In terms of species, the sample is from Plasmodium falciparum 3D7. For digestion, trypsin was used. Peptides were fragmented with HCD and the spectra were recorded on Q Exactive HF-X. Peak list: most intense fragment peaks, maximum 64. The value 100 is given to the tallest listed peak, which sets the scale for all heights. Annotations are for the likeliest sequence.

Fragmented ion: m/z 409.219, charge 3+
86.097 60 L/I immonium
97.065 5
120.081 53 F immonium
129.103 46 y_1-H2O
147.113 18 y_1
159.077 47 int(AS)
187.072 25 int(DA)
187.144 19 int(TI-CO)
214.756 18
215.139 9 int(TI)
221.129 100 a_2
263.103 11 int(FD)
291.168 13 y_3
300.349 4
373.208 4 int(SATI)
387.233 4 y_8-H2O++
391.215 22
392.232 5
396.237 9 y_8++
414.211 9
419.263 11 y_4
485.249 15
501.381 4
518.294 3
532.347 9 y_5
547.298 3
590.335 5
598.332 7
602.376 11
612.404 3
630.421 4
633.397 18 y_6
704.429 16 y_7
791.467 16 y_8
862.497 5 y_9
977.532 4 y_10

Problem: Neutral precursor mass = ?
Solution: M = (m/z − 1.00728) × 3 = 1224.635 Da.

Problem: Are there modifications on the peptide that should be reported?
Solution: Modifications to report: none.

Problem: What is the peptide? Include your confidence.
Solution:
#1 TFDASATIKGSK	0.99

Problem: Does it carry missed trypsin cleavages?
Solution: Yes, 1: after K9.

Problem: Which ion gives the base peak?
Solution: The ion a_2 accounts for m/z 221.129: the first 2 residues (TF), charge 1+, minus CO.